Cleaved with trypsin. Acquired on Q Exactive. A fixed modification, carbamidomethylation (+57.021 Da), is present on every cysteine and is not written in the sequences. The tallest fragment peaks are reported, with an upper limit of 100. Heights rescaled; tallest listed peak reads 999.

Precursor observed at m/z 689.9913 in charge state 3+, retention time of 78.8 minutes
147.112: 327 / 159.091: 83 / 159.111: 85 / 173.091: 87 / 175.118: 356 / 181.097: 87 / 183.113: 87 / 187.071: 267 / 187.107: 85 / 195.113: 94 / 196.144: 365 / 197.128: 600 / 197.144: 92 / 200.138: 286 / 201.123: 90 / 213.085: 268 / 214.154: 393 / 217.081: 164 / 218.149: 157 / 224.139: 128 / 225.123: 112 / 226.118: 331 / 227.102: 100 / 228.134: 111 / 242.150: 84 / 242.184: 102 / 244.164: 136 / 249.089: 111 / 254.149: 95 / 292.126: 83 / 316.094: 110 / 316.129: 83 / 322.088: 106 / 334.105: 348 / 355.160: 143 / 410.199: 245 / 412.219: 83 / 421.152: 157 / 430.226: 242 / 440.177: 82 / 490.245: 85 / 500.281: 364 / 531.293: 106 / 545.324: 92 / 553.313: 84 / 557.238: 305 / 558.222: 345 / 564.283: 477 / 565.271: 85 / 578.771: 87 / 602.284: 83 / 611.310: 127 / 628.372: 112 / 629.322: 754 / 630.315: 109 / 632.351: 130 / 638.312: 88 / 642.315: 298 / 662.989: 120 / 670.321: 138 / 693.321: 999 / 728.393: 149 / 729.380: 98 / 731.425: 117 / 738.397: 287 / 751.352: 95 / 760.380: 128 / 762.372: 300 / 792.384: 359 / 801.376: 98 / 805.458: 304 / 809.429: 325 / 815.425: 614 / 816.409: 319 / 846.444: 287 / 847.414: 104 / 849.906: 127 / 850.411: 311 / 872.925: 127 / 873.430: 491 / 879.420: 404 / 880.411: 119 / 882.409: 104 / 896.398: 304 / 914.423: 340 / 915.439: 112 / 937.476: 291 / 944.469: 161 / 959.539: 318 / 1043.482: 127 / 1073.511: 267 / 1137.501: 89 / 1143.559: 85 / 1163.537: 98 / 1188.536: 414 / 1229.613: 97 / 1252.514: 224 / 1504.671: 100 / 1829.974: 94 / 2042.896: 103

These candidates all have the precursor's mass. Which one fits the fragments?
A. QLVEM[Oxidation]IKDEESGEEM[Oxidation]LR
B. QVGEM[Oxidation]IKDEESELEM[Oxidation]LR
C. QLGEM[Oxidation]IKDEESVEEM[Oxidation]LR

C fits best. Matched fragment ions of the b and y series: 5 for A, 4 for B and 9 for C.

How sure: firm
Peak identities:
mz,ion
175.118,y1
214.154,a2
224.139,b2-H2O
225.123,b2-NH3
242.150,b2
316.094,GEM[Oxidation]-H2O internal
334.105,GEM[Oxidation] internal
410.199,b4-H2O
500.281,y4-CH4SO
557.238,b5-H2O
558.222,b5-NH3
564.283,y4
629.322,y5-CH4SO
670.321,b6-H2O
693.321,y5
728.393,y6-CH4SO
792.384,y6
815.425,y7-CH4SO
816.409,b7
879.420,y7
914.423,b8-NH3
944.469,y8-CH4SO
1043.482,b9-NH3
1073.511,y9-CH4SO
1137.501,y9
1188.536,y10-CH4SO
1252.514,y10
1504.671,b13